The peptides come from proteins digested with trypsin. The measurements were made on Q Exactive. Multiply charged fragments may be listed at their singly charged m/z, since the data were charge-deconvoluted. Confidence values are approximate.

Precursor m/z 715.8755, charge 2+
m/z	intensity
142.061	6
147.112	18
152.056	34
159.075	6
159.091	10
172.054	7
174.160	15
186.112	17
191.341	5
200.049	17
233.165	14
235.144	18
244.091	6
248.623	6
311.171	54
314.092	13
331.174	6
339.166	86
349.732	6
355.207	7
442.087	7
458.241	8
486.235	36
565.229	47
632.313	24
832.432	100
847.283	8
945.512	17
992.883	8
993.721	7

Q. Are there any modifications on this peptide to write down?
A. Yes, it has cyclisation to pyroglutamate on the N-terminus.

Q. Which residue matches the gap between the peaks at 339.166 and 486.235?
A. They sit 147.069 apart, and that matches phenylalanine (F) (residue mass 147.068).

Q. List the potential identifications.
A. (-17.03)-QNIFISIGGYHAK
Estimated probability: 0.99
Not ruled out: none

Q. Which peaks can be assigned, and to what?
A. y8 832.432, b3 339.166, a3 311.171, b4 486.235, y6 632.313, y1 147.112, y9 945.512, a4 458.241, y3 355.207

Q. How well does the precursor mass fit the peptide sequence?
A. Calculation gives m/z 715.8750, hence an error of +0.7 ppm.

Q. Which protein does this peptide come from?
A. Multifunctional protein pyr-1 (pyr-1, Q18990), residues 1323 to 1335.

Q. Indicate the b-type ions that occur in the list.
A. b3 and b4.